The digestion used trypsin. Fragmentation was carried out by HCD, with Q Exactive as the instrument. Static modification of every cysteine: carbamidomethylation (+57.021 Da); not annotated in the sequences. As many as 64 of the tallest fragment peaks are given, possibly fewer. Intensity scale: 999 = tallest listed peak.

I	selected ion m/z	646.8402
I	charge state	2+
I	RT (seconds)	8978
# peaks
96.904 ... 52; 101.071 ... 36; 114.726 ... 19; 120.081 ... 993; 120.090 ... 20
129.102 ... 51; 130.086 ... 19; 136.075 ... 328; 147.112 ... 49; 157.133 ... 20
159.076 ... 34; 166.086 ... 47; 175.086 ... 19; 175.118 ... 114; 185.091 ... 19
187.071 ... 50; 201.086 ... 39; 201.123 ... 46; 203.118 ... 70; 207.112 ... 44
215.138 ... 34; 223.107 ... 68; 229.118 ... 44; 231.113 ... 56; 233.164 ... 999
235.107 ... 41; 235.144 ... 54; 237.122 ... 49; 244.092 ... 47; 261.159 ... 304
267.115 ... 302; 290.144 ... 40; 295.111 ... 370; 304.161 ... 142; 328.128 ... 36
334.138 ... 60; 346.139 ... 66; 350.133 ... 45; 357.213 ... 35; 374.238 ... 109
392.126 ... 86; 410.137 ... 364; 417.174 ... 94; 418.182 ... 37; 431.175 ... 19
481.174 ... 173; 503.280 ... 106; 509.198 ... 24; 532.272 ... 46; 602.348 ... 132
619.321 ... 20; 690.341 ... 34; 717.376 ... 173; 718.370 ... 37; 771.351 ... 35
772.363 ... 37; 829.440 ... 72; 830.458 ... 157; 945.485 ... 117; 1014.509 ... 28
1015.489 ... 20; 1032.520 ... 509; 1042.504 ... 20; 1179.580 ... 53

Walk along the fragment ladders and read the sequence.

The precursor ion (m/z 646.8402, charge 2+) has a neutral mass of 1291.666 Da.

From a start of water plus a proton (19.018), the y ions read from the C-terminal end:
y1 147.112: +128.094 = K
y3 374.238: +227.126 = a gap consistent with A + R, or L/I + N, or Q + V
y4 503.280: +129.042 = E
y5 602.348: +99.068 = V
y6 717.376: +115.028 = D
y7 830.458: +113.082 = L/I
y8 945.485: +115.027 = D
y9 1032.520: +87.035 = S
y10 1179.580: +147.060 = F
Step from the final y ion to the whole peptide (MH+): 113.09 = L/I

These steps get as far as LFSDLDVE[227.126 Da]K, leaving the gaps open. Read L as L or I.

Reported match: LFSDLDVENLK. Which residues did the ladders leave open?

227.126 Da is NL, whose residues add up to 227.127.
Peptide mass: 1291.666 Da (calculated).

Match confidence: 0.99
Assignments: 120.08 Imm-F, 129.10 y1-H2O+, 130.09 y1-NH3+, 147.11 y1+, 201.12 internal DL-CO, 207.11 internal FS-CO, 229.12 internal DL, 233.16 a2+, 235.11 internal FS, 244.09 internal EN, 261.16 b2+, 350.13 internal FSD, 357.21 y3-NH3+, 374.24 y3+, 431.18 internal SDLD, 503.28 y4+, 602.35 y5+, 717.38 y6+, 830.46 y7+, 945.49 y8+, 1014.51 y9-H2O+, 1032.52 y9+, 1179.58 y10+